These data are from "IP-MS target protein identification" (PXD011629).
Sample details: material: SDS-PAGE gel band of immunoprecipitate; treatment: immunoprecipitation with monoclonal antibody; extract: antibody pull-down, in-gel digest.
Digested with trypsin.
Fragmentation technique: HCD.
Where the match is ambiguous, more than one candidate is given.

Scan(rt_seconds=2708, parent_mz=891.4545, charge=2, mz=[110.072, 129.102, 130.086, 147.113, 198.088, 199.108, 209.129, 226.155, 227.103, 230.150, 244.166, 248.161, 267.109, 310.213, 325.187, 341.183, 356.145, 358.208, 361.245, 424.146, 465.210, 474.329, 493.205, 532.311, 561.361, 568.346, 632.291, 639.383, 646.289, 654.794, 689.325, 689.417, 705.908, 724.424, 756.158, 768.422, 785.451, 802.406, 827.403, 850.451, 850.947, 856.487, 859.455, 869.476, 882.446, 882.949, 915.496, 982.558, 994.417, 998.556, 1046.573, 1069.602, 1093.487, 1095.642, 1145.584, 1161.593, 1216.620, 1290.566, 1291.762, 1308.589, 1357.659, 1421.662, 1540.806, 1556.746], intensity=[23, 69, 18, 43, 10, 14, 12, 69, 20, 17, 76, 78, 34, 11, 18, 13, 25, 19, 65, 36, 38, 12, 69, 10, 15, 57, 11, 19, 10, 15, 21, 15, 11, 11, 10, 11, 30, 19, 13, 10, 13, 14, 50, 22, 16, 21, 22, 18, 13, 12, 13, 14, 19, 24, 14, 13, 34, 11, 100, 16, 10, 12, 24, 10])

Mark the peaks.
y1 (147.11), y2 (248.16), y3 (361.25), y4 (474.33), y5 (561.36), y6 (689.42), y9 (1046.57), y10 (1161.59), y13 (1556.75), y14²⁺ (827.40), b2 (226.16), b8 (994.42), b9 (1093.49), b11 (1308.59), b11²⁺ (654.79), b12 (1421.66), y1-H2O (129.10), y1-NH3 (130.09), y2-H2O (230.15), b2-NH3 (209.13), b11-H2O (1290.57), b12-CH4SO (1357.66), precursor-CH4SO²⁺ (859.46), precursor-H2O²⁺ (882.45), precursor-H2O²⁺ isotope (882.95)

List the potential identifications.
* KPTFM(+15.99)DEEVQSILTK - 99%

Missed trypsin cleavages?
None were missed.